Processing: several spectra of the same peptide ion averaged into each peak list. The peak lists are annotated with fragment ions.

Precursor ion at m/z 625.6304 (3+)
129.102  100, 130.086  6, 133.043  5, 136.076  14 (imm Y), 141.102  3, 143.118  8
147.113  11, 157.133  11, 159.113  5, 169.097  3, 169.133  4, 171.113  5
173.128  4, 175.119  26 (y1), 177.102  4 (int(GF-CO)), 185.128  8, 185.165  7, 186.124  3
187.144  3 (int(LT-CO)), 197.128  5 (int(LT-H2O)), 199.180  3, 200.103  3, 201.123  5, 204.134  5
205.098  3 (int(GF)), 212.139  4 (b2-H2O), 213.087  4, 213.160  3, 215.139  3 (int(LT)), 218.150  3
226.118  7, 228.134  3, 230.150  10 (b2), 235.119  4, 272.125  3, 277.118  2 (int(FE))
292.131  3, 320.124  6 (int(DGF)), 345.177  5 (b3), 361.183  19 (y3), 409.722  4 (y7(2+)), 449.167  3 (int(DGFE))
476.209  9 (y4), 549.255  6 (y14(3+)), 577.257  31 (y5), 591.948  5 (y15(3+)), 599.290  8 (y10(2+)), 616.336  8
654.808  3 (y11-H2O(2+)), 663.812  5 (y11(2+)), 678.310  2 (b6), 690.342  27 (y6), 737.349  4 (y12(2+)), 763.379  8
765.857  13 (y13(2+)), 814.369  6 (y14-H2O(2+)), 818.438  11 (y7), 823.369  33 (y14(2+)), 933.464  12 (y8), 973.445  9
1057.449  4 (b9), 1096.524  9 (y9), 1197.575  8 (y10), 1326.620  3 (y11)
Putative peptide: TKDGFETYDKLTDADR
P(correct): 0.99
Mods: none; Monoisotopic mass: 1873.8694 Da; Intensity explained: 55%; Bond coverage: 14 of 15; Organism: Escherichia coli; Order not shown by the fragments: A14-D15

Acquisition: Organism(s): Escherichia coli. Fragmentation method: HCD.